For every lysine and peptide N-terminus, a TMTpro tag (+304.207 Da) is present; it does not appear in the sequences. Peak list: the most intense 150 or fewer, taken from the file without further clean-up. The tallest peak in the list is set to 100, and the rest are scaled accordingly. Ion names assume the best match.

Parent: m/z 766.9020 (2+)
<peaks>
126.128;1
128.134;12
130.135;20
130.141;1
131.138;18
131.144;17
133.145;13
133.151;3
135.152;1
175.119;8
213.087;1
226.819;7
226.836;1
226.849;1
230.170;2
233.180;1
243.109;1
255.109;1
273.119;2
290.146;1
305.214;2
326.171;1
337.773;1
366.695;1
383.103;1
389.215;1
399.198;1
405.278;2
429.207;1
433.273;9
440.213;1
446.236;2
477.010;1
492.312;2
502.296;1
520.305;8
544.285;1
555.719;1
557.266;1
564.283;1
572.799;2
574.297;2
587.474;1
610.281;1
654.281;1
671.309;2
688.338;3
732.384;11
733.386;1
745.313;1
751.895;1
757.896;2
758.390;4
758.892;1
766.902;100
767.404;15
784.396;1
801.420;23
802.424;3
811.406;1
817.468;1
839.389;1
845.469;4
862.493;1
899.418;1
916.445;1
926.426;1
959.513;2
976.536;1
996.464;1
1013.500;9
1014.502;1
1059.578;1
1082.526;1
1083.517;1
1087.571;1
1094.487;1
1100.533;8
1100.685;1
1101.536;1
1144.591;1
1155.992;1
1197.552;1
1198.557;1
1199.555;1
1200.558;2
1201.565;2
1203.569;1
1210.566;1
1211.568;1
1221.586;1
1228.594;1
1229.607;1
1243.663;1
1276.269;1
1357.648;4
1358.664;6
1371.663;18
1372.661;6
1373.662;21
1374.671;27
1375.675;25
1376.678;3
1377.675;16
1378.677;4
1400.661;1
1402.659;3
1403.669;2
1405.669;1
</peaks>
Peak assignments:
- y1, 175.119
- y2, 290.146
- y3, 389.215
- y4, 446.236
- y5, 574.297
- y6, 688.338
- y7, 801.420
- y8, 916.445
- y9, 1013.500
- y10, 1100.533
- b1, 433.273
- b2, 520.305
- b4, 732.384
- b5, 845.469
- b6, 959.513
- b7, 1087.571
- b8, 1144.591
- b9, 1243.663
- y2-17, 273.119
- y4-17, 429.207
- y5-17, 557.266
- y6-17, 671.309
- y7-17, 784.396
- y8-17, 899.418
- y10-18, 1082.526
- b2-18, 502.296
- a1, 405.278
- a2, 492.312
- a7, 1059.578
- parent-18(2+), 757.896
- parent-17(2+), 758.390
- parent(2+), 766.902
- internal PD, 213.087
- internal NQ, 243.109
- internal PDI, 326.171
- internal NQGV, 399.198
- internal PDIN, 440.213
- tag ion, 305.214
- reporter ion, 126.128
- reporter ion, 128.134
- reporter ion, 130.135
- reporter ion, 130.141
- reporter ion, 131.138
- reporter ion, 131.144
- reporter ion, 133.145
- reporter ion, 133.151
- reporter ion, 135.152
- b4 13C, 733.386
- parent-17(2+) 13C, 758.892
- parent(2+) 13C, 767.404
- y7 13C, 802.424
- y9 13C, 1014.502
- y10 13C, 1101.536
Assignment: QSPDINQGVDR
Probability: 99%
Modified residues: only the fixed ones | Formula: C57[13C]7H106N18[15N]2O23 | Calculated monoisotopic mass: 1531.7915 Da | Error: -1.4 ppm | Matched intensity: 65% | Bonds covered: 10 of 10 | Neutral mass: 1531.789 Da

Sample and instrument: Proteins were cut into peptides with trypsin. The measurements were made on Orbitrap Fusion Lumos.